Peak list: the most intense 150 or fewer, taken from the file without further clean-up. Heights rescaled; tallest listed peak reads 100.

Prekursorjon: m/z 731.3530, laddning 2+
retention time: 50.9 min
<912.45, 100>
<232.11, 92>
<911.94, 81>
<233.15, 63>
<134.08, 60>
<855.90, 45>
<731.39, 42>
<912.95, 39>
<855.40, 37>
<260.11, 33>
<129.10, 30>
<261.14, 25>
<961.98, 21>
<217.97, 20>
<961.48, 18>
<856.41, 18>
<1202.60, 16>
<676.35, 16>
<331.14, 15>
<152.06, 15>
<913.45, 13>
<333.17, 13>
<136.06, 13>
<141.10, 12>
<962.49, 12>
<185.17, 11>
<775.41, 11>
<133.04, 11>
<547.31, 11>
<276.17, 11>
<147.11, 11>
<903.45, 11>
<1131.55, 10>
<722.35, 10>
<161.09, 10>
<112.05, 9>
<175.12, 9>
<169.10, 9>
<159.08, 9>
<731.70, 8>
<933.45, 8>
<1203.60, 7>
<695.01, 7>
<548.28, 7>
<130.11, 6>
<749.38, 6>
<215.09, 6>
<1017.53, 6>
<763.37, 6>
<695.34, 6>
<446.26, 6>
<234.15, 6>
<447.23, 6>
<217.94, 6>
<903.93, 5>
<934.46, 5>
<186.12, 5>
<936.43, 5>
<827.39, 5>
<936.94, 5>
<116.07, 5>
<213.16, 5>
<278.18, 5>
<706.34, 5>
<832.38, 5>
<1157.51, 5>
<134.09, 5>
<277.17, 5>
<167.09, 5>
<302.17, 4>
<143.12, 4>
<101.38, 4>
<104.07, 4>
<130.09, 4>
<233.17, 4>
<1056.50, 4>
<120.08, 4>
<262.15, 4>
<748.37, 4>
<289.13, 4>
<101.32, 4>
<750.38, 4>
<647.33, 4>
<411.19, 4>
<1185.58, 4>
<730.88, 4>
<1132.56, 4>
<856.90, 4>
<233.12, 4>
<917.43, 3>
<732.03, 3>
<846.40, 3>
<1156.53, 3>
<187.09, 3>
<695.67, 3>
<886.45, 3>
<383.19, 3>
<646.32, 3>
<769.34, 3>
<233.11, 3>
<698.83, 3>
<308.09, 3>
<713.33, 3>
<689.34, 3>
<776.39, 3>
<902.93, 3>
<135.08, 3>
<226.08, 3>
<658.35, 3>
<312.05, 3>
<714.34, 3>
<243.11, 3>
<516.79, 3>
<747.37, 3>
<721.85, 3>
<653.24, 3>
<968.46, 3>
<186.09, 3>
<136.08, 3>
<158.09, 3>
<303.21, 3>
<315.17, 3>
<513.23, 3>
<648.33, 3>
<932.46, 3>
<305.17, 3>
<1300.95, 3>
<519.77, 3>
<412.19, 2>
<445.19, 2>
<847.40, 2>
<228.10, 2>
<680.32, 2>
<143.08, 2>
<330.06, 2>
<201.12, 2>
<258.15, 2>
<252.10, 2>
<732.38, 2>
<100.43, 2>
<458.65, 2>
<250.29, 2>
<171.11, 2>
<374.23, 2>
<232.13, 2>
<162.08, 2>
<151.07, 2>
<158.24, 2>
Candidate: C(+57.02)VANNQVETLE(+57.02)K
Certainty: 90%
Modified residues: carbamidomethylation on C1 and carbamidomethylation on E11; Calculated monoisotopic mass: 1460.6929 Da; Share of listed intensity explained: 24%; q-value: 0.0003; Taxon: Homo sapiens
Annotation: 129.10 -> y1-H2O | 130.09 -> y1-NH3 | 130.11 -> y1-H2O isotope | 133.04 -> a1 | 147.11 -> y1 | 232.11 -> a2 | 260.11 -> b2 | 315.17 -> y2-H2O | 331.14 -> b3 | 333.17 -> y2 | 445.19 -> b4 | 446.26 -> y3 | 547.31 -> y4 | 658.35 -> y5-H2O | 676.35 -> y5 | 722.35 -> p-H2O++ | 769.34 -> b7-NH3 | 775.41 -> y6 | 886.45 -> y7-NH3 | 1017.53 -> y8 | 1131.55 -> y9 | 1132.56 -> y9 isotope | 1185.58 -> y10-NH3 | 1202.60 -> y10 | 1203.60 -> y10 isotope

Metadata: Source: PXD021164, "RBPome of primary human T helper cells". Biological source: Homo sapiens. Recorded for this sample: material: CD4+ T helper cells (TH0 culture); treatment: UV crosslinking; extract: oligo-dT RNA interactome capture eluate, RNase treated. Peptides were produced with trypsin as the protease. Spectra from Q Exactive HF, fragmentation method HCD.